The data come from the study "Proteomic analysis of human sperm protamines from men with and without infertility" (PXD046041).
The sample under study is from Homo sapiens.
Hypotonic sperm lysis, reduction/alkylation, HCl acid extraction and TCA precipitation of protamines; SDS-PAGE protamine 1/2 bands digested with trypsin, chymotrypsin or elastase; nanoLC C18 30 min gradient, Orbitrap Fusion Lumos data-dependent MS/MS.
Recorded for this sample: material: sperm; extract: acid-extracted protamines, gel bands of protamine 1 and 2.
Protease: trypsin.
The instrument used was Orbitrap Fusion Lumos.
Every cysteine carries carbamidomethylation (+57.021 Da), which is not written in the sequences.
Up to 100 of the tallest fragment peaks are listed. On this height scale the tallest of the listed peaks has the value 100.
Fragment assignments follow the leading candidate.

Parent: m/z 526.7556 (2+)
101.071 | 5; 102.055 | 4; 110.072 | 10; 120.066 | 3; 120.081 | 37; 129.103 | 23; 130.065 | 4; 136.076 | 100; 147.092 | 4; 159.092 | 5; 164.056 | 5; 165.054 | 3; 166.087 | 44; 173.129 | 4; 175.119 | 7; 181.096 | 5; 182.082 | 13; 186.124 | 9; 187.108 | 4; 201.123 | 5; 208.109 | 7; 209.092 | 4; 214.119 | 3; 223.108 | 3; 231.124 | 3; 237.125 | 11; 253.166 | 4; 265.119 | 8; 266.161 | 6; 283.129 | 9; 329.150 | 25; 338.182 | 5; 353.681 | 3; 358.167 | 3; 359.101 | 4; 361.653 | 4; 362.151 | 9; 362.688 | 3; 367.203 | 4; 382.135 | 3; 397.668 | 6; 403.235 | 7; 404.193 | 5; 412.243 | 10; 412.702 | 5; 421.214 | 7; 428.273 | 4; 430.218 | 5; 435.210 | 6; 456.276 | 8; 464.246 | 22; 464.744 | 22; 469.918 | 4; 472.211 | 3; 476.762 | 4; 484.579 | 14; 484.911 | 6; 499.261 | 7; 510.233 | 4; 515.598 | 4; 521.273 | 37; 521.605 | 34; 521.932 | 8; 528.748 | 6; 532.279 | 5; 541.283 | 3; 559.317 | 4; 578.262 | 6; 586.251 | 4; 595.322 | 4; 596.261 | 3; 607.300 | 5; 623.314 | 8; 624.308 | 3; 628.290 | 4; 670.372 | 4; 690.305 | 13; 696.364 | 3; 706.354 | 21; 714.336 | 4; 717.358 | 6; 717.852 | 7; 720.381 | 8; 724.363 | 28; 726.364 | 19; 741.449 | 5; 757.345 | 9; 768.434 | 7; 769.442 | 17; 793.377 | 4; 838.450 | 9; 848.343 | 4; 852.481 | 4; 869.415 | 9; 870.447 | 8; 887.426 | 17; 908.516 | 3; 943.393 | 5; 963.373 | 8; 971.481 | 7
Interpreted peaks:
102.055,E immonium
110.072,H immonium
120.081,F immonium
136.076,Y immonium
166.087,y_1
266.161,b_2
329.150,y_2
353.681,b_6-H2O++
362.688,b_6++
382.135,int. HDE
435.210,b_7-H2O++
510.233,b_4
595.322,a_5
623.314,b_5
696.364,a_6
706.354,b_6-H2O
724.363,b_6
869.415,b_7-H2O
887.426,b_7
Rank 1: KHDELTYF
Est. probability: 0.95
Other candidates: none close
PTMs: none | Theoretical neutral mass: 1051.4975 Da | Precursor error: -0.8 ppm | Intensity explained: 36% | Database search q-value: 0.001 | From protein: Cystatin-B (CSTB, P04080) | Position in protein: 91-98 | Species: Homo sapiens | Precursor neutral mass: 1051.497 Da